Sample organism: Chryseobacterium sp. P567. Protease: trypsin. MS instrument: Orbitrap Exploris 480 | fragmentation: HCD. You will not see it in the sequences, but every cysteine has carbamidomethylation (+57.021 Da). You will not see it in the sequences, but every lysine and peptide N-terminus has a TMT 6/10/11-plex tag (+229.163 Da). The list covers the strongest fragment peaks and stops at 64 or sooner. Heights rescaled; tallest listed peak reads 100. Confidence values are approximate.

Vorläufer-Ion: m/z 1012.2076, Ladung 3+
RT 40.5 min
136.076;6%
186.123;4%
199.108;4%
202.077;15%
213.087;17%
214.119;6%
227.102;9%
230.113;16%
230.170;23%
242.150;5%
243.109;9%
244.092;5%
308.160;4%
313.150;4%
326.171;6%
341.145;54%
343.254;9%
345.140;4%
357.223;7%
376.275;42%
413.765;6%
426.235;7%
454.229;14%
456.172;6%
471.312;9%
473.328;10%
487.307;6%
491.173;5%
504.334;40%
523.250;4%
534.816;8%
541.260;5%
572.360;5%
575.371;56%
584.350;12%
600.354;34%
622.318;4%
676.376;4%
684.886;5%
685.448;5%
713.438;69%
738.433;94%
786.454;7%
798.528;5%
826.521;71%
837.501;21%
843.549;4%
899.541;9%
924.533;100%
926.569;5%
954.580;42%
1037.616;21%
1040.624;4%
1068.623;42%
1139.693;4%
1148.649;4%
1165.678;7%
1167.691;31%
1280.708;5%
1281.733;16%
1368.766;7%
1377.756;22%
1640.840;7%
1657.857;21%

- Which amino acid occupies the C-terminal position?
  Lysine, i.e. K.

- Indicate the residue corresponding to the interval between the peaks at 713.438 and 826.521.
  Spacing 113.083 -> leucine or isoleucine (L/I), residue mass 113.084.

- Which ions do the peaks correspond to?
  924.533 -> y(6) | 738.433 -> y(4) | 826.521 -> b(5) | 713.438 -> b(4) | 575.371 -> y(3) | 341.145 -> internal-PDQ | 954.580 -> b(6) | 1068.623 -> b(7) | 376.275 -> y(1) | 504.334 -> y(2) | 600.354 -> b(3) | 1167.691 -> b(8) | 230.170 -> cleaved tag | 1377.756 -> y(10) | 1657.857 -> b(13) | 837.501 -> y(5) | 1037.616 -> y(7) | 213.087 -> internal-DP | 1281.733 -> b(9) | 454.229 -> internal-PDQI | 471.312 -> b(2) | 243.109 -> internal-QN | 343.254 -> b(1) | 1165.678 -> y(8) | 1368.766 -> b(10) | 1640.840 -> b(13)-NH3 | 214.119 -> internal-NV | 456.172 -> internal-DPDQ | 487.307 -> y(2)-NH3 | 136.076 -> imm Y | 541.260 -> internal-PDQIS | 1280.708 -> y(9) | 572.360 -> a(3) | 242.150 -> internal-IQ | 244.092 -> internal-DQ | 798.528 -> a(5) | 685.448 -> a(4) | 186.123 -> internal-NV-CO | 1148.649 -> y(8)-NH3 | 1139.693 -> a(8) | 1040.624 -> a(7)

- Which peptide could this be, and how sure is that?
  LQELIQNVNSSSDPDQISVYAQK
Estimated confidence: 0.99
Competing matches: none found